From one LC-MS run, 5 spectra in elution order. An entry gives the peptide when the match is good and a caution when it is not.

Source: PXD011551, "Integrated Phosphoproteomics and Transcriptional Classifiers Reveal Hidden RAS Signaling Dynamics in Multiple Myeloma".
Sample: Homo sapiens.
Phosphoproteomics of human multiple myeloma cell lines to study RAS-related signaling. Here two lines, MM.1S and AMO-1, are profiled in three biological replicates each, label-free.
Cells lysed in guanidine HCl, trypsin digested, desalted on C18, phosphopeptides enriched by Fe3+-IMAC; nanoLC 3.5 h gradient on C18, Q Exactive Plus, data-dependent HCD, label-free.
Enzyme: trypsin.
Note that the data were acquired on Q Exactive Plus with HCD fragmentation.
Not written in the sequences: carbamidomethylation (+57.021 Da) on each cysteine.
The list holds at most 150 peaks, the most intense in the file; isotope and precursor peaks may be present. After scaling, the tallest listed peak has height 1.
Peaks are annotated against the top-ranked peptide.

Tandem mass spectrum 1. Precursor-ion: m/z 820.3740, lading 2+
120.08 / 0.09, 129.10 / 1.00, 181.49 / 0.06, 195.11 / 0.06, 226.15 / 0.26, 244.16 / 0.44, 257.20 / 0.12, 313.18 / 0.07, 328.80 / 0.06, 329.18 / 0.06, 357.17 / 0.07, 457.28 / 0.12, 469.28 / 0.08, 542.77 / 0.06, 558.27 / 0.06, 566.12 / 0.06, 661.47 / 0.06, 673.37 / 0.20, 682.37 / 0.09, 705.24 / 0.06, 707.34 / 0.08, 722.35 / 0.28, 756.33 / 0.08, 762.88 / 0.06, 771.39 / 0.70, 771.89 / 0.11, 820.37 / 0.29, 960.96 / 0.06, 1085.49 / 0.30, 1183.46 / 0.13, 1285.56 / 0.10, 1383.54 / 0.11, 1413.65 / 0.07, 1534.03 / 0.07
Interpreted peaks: 244.16 is y2; 1183.46 is y10; 1383.54 is y12; 756.33 is y13++; 257.20 is b2; 457.28 is b4; 558.27 is b10++; 129.10 is y1-H2O; 226.15 is y2-H2O; 313.18 is y3-H3PO4; 1085.49 is y10-H3PO4; 1285.56 is y12-H3PO4; 1413.65 is y13-H3PO4; 707.34 is y13-H3PO4++; 771.39 is prec-H3PO4++; 820.37 is prec++; 329.18 is int KAE; 771.89 is prec-H3PO4++ isotope
Best match: KKAEPSEVDMNS[+79.9663]PK (confidence 85%); another sequence or form (confidence 15%)
Modified residues: phosphorylation on S12
Cleavages seen: 5 of 13

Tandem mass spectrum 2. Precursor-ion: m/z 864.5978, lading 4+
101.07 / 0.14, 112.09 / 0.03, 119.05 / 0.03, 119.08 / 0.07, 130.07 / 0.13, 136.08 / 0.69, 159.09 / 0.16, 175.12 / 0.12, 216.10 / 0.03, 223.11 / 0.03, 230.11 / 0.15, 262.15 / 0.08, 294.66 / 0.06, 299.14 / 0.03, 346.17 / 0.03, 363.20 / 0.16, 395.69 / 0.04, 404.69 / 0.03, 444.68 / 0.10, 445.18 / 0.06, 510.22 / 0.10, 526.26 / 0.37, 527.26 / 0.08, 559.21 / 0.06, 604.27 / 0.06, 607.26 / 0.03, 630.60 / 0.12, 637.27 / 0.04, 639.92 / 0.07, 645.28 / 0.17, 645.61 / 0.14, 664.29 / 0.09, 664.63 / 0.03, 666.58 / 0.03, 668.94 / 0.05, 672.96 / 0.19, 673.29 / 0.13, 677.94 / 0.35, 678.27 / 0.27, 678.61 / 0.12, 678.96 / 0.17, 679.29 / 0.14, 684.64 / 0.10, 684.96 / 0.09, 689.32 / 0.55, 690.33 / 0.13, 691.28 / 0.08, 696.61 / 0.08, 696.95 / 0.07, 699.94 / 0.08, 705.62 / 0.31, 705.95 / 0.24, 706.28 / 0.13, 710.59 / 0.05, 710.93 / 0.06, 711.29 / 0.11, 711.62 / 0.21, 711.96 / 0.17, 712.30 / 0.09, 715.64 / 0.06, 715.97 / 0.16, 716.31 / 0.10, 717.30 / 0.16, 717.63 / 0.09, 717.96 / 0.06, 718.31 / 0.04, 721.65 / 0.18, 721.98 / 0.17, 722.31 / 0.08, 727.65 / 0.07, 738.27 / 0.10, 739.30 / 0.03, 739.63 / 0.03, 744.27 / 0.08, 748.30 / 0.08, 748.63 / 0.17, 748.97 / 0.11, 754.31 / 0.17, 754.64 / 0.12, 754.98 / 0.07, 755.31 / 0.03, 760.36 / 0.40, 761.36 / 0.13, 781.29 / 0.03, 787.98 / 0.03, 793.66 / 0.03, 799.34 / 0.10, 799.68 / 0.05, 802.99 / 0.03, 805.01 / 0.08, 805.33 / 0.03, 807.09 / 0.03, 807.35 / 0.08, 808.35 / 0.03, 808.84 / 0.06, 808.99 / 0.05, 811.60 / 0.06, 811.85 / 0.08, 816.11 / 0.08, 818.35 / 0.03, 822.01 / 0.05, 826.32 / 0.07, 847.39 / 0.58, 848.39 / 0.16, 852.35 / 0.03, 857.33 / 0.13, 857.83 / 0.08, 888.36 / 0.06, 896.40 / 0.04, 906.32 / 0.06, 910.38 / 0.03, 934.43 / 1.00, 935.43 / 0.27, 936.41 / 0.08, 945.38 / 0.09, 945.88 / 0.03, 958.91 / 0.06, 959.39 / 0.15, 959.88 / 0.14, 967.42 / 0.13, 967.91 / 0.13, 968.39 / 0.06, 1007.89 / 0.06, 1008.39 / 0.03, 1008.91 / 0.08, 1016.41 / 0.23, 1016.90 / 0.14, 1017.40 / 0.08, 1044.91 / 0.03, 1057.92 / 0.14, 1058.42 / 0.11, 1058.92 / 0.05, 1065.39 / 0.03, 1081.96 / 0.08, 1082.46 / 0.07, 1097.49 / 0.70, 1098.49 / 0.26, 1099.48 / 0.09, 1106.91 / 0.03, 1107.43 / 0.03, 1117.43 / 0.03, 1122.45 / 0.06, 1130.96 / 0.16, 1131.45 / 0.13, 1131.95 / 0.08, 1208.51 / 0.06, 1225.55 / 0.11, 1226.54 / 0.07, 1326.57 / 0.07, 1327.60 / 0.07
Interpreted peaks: 175.12 is y1; 262.15 is y2; 363.20 is y3; 526.26 is y4; 689.32 is y5; 760.36 is y6; 847.39 is y7; 934.43 is y8; 1097.49 is y9; 1225.55 is y10; 1065.39 is b16++; 710.59 is b16+++; 744.27 is b17+++; 346.17 is y3-NH3; 1208.51 is y10-NH3; 604.27 is y10-H2O++; 444.68 is b7-H3PO4++; 559.21 is b9-H3PO4++; 637.27 is b10-H3PO4++; 906.32 is b14-H2O++; 959.39 is b15-H3PO4++; 1016.41 is b16-H3PO4++; 1106.91 is b17-H2O++; 1130.96 is b18-H3PO4++; 216.10 is int NT; 230.11 is int TQ; 101.07 is Q immonium; 112.09 is R-NH3 immonium; 136.08 is Y immonium; 159.09 is W immonium; 445.18 is b7-H3PO4++ isotope; 527.26 is y4 isotope; 690.33 is y5 isotope; 710.93 is b16+++ isotope; 761.36 is y6 isotope; 848.39 is y7 isotope; 935.43 is y8 isotope; 959.88 is b15-H3PO4++ isotope; 1098.49 is y9 isotope; 1131.45 is b18-H3PO4++ isotope; 1131.95 is b18-H3PO4++ 2nd isotope
Best match: RS[+79.9663]RS[+79.9663]HSDNDRPNCSWNTQYSSAYYTSR (confidence 45%); RSRS[+79.9663]HS[+79.9663]DNDRPNCSWNTQYSSAYYTSR (confidence 30%); RS[+79.9663]RSHS[+79.9663]DNDRPNCSWNTQYSSAYYTSR (confidence 25%)
Localization is not certain.

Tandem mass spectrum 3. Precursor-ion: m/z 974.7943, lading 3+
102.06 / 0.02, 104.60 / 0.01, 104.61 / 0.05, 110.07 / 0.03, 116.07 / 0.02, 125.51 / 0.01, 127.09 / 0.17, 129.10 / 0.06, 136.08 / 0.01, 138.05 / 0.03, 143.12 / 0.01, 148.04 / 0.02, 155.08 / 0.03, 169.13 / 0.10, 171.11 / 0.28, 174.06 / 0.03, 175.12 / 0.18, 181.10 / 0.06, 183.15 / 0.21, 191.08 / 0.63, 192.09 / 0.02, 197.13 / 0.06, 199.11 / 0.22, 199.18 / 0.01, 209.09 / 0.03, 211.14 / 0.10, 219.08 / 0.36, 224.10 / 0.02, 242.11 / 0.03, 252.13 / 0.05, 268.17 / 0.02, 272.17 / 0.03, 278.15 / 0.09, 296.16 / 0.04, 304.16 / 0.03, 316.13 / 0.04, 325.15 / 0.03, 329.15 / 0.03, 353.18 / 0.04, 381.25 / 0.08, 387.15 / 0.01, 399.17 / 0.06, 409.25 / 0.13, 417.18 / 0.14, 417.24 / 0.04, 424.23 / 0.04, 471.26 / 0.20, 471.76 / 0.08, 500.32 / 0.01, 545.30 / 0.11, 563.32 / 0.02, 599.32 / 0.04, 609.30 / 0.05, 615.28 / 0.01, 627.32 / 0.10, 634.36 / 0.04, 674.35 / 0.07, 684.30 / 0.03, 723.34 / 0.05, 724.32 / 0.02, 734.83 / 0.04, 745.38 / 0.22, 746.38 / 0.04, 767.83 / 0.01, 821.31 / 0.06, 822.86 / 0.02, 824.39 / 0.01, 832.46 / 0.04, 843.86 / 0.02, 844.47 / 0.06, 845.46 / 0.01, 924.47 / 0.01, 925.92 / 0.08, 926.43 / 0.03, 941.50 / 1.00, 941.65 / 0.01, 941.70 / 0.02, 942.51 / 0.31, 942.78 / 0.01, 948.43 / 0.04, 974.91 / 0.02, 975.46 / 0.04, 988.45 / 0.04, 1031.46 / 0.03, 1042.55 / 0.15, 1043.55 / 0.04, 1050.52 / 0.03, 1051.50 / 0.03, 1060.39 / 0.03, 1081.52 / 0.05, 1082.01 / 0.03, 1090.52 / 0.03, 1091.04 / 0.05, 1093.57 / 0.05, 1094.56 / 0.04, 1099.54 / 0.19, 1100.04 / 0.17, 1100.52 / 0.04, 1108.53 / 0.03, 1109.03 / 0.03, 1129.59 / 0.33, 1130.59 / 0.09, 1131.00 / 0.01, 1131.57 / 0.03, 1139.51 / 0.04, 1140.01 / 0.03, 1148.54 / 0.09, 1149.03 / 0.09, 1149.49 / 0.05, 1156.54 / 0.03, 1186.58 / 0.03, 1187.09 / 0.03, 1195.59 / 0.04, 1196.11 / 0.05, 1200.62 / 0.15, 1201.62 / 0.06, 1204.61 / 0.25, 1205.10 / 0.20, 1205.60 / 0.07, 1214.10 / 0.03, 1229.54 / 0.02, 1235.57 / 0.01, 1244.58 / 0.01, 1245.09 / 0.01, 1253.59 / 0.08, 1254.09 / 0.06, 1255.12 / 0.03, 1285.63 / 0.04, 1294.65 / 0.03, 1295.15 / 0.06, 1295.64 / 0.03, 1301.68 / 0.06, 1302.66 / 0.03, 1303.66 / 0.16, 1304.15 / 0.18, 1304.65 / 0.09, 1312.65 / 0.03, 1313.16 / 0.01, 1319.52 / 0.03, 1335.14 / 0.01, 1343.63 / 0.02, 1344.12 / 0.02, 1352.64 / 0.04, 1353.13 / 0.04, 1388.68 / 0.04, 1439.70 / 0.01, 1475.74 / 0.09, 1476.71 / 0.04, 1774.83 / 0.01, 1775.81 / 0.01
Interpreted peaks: 175.12 is y1; 304.16 is y2; 417.24 is y3; 545.30 is y4; 674.35 is y5; 745.38 is y6; 941.50 is y8; 471.26 is y8++; 1042.55 is y9; 1129.59 is y10; 1200.62 is y11; 1301.68 is y12; 1475.74 is y14; 1774.83 is y17; 1253.59 is y23++; 1352.64 is y25++; 219.08 is b2; 316.13 is b3; 417.18 is b4; 627.32 is b6; 724.32 is b13++; 767.83 is b14++; 924.47 is y8-NH3; 1099.54 is y21-H3PO4++; 1204.61 is y23-H3PO4++; 1244.58 is y23-H2O++; 1255.12 is y24-H3PO4++; 1303.66 is y25-H3PO4++; 1343.63 is y25-H2O++; 155.08 is b2-CH4SO; 252.13 is b3-CH4SO; 353.18 is b4-CH4SO; 399.17 is b4-H2O; 563.32 is b6-CH4SO; 609.30 is b6-H2O; 191.08 is a2; 599.32 is a6; 143.12 is int VA-CO; 169.13 is int PV-CO; 171.11 is int VA; 181.10 is int PT-H2O; 183.15 is int PI-CO; 197.13 is int PV; 199.11 is int PT; 211.14 is int PI; 268.17 is int PVA; 278.15 is int PTP-H2O; 296.16 is int PTP; 329.15 is int AEQ; 387.15 is int PSDS; 409.25 is int PTPI; 102.06 is E immonium; 192.09 is a2 isotope; 471.76 is y8++ isotope; 746.38 is y6 isotope; 942.51 is y8 isotope; 1043.55 is y9 isotope; 1100.04 is y21-H3PO4++ isotope; 1130.59 is y10 isotope; 1201.62 is y11 isotope; 1205.10 is y23-H3PO4++ isotope; 1205.60 is y23-H3PO4++ 2nd isotope; 1245.09 is y23-H2O++ isotope; 1254.09 is y23++ isotope; 1344.12 is y25-H2O++ isotope
Best match: M[+15.9949]APTPIPTRS[+79.9663]PSDSSTASTPVAEQIER (confidence 75%); M[+15.9949]APTPIPTRSPS[+79.9663]DSSTASTPVAEQIER (confidence 10%); M[+15.9949]APTPIPT[+79.9663]RSPSDSSTASTPVAEQIER (confidence 10%)
Localization is not certain.

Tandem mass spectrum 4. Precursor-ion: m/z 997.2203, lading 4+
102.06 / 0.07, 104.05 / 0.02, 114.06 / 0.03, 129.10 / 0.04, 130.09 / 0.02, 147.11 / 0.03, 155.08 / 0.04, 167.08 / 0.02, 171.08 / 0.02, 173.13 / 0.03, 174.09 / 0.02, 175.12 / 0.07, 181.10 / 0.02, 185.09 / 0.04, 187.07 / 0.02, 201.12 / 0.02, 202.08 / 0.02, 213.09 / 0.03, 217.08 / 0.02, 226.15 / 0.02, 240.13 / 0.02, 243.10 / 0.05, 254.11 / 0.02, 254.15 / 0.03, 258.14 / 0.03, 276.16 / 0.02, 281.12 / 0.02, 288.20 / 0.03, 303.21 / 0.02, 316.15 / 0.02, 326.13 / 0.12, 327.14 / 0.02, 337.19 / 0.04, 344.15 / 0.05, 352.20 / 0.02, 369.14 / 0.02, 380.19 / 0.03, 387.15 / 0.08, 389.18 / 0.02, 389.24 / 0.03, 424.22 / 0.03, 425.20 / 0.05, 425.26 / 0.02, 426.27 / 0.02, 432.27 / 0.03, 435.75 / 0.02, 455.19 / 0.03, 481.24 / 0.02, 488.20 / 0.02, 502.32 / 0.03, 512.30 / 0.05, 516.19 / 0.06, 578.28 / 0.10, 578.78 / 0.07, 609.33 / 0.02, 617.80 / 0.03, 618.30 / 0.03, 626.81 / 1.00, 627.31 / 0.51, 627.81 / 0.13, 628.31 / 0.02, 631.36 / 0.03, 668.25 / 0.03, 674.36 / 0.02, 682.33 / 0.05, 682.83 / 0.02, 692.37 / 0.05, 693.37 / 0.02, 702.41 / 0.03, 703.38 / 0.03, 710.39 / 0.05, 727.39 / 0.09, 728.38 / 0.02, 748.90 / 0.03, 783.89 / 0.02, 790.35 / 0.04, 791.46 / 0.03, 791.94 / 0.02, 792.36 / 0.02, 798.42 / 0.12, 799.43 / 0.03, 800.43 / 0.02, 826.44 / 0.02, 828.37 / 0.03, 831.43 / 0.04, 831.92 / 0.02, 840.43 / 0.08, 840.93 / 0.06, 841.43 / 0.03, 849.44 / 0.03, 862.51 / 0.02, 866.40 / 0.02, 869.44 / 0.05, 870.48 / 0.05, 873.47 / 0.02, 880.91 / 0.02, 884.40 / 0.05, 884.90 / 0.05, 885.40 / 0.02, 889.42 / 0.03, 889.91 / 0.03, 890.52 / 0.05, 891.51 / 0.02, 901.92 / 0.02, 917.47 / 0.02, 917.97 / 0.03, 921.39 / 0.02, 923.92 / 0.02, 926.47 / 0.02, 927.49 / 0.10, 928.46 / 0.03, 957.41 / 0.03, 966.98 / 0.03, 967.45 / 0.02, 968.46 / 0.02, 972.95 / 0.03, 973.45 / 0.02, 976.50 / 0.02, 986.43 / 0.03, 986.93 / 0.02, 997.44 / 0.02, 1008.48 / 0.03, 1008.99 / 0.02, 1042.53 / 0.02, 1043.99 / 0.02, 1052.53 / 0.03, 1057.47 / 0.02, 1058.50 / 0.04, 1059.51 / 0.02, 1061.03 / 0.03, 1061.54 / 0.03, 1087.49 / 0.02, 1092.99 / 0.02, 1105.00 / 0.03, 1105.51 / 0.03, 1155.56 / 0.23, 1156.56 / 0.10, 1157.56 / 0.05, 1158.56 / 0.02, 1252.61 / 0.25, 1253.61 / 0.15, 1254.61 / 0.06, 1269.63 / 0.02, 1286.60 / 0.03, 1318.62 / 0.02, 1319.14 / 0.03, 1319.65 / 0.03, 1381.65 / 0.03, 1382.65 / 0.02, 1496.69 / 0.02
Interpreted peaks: 175.12 is y1; 288.20 is y2; 425.26 is y3; 512.30 is y4; 727.39 is y6; 798.42 is y7; 1058.50 is y9; 1155.56 is y10; 578.28 is y10++; 1252.61 is y11; 626.81 is y11++; 1381.65 is y12; 1496.69 is y13; 792.36 is y14++; 884.40 is y16++; 1105.00 is y21++; 425.20 is b11+++; 889.42 is b15++; 617.80 is y11-H2O++; 618.30 is y11-NH3++; 682.33 is y12-H2O++; 281.12 is b3-H3PO4; 380.19 is b4-H3PO4; 481.24 is b5-H3PO4; 609.33 is b6-H3PO4; 710.39 is b7-H3PO4; 790.35 is b7-H2O; 783.89 is b14-H3PO4++; 840.43 is b15-H3PO4++; 880.91 is b15-NH3++; 917.47 is b17-H3PO4++; 155.08 is int PG; 167.08 is int SP-H2O; 173.13 is int VT-CO; 185.09 is int SP; 201.12 is int VT; 240.13 is int GVT-H2O; 254.15 is int PGV; 258.14 is int GVT; 387.15 is int PSSD; 426.27 is int PVTK; 516.19 is int PSSDE; 102.06 is E immonium; 104.05 is M immonium; 578.78 is y10++ isotope; 627.31 is y11++ isotope; 627.81 is y11++ 2nd isotope; 628.31 is y11++ 3rd isotope; 682.83 is y12-H2O++ isotope; 799.43 is y7 isotope; 800.43 is y7 2nd isotope; 840.93 is b15-H3PO4++ isotope; 841.43 is b15-H3PO4++ 2nd isotope; 884.90 is y16++ isotope; 885.40 is y16++ 2nd isotope; 917.97 is b17-H3PO4++ isotope; 1059.51 is y9 isotope; 1105.51 is y21++ isotope; 1156.56 is y10 isotope; 1157.56 is y10 2nd isotope; 1158.56 is y10 3rd isotope; 1253.61 is y11 isotope; 1254.61 is y11 2nd isotope; 1382.65 is y12 isotope
Best match: NS[+79.9663]PVTKTPPRDLPT[+79.9663]IPGVTSPSSDEPPMEASQSHLR (confidence 55%); NS[+79.9663]PVTKT[+79.9663]PPRDLPTIPGVTSPSSDEPPMEASQSHLR (confidence 35%)
Localization is not certain.

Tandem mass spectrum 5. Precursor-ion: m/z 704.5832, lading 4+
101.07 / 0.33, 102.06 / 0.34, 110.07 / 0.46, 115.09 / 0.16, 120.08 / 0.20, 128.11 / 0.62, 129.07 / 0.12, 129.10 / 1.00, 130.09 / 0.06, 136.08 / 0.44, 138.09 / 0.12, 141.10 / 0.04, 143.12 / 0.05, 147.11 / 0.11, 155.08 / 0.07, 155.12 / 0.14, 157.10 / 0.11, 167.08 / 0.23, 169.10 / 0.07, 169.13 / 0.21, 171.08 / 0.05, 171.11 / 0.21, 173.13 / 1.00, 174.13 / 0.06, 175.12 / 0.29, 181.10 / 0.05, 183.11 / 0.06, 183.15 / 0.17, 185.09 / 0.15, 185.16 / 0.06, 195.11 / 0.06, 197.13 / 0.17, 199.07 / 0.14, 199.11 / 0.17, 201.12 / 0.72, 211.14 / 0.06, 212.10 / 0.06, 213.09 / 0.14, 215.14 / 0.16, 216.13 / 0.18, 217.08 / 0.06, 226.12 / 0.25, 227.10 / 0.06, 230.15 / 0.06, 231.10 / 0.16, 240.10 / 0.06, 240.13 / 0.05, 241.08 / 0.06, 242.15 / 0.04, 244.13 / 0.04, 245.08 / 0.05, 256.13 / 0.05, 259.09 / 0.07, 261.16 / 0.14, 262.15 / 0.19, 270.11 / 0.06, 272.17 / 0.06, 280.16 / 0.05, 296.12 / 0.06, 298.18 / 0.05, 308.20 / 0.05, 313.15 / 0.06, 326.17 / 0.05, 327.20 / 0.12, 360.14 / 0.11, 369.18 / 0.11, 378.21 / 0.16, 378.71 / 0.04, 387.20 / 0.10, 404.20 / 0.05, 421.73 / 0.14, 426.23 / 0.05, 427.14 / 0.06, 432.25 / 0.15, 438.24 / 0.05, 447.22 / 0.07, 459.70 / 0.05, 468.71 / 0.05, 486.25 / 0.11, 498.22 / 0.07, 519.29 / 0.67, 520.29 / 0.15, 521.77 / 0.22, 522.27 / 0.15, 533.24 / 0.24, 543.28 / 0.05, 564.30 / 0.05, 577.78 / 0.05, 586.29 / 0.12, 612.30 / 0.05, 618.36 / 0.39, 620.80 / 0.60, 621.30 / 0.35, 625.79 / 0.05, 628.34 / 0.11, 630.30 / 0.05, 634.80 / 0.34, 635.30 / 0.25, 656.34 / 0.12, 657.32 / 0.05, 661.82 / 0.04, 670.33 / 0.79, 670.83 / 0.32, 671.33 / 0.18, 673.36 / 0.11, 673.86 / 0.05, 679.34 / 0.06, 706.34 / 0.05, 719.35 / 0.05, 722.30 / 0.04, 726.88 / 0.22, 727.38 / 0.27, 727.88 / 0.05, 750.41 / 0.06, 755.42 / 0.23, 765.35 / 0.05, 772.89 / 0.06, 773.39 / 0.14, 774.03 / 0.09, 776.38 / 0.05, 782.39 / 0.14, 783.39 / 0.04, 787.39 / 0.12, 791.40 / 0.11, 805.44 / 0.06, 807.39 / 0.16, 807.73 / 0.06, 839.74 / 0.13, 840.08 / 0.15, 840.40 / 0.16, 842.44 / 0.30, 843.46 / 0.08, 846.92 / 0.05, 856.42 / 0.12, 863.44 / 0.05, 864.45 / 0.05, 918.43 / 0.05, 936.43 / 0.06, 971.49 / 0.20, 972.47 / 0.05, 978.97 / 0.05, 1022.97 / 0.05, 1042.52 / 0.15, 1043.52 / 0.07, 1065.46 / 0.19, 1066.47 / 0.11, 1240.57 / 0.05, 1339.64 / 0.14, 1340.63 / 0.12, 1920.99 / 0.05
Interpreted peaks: 175.12 is y1; 262.15 is y2; 432.25 is y4; 519.29 is y5; 618.36 is y6; 755.42 is y7; 378.21 is y7++; 842.44 is y8; 421.73 is y8++; 971.49 is y9; 486.25 is y9++; 1042.52 is y10; 521.77 is y10++; 586.29 is y11++; 201.12 is b2; 298.18 is b3; 577.78 is y11-NH3++; 620.80 is y12-H3PO4++; 1339.64 is y13-H3PO4; 670.33 is y13-H3PO4++; 726.88 is y14-H3PO4++; 791.40 is y15-H3PO4++; 183.11 is b2-H2O; 280.16 is b3-H2O; 173.13 is a2; 143.12 is int GI-CO; 171.11 is int GI; 181.10 is int TP-H2O; 199.07 is int ES-H2O; 199.11 is int TP; 213.09 is int TE-H2O; 217.08 is int ES; 226.12 is int VSG-H2O; 230.15 is int TK; 231.10 is int TE; 241.08 is int EE-H2O; 244.13 is int VSG; 259.09 is int EE; 327.20 is int PTK; 360.14 is int TEE; 706.34 is int PTKESY; 102.06 is E immonium; 110.07 is H immonium; 136.08 is Y immonium; 174.13 is a2 isotope; 378.71 is y7++ isotope; 520.29 is y5 isotope; 522.27 is y10++ isotope; 621.30 is y12-H3PO4++ isotope; 670.83 is y13-H3PO4++ isotope; 671.33 is y13-H3PO4++ 2nd isotope; 727.38 is y14-H3PO4++ isotope; 727.88 is y14-H3PO4++ 2nd isotope; 843.46 is y8 isotope; 1043.52 is y10 isotope; 1340.63 is y13-H3PO4 isotope
Best match: VTPTKESYTEEIVS[+79.9663]EAESHVSGISR (confidence 99%)
Modified residues: phosphorylation on S14
Cleavages seen: 12 of 24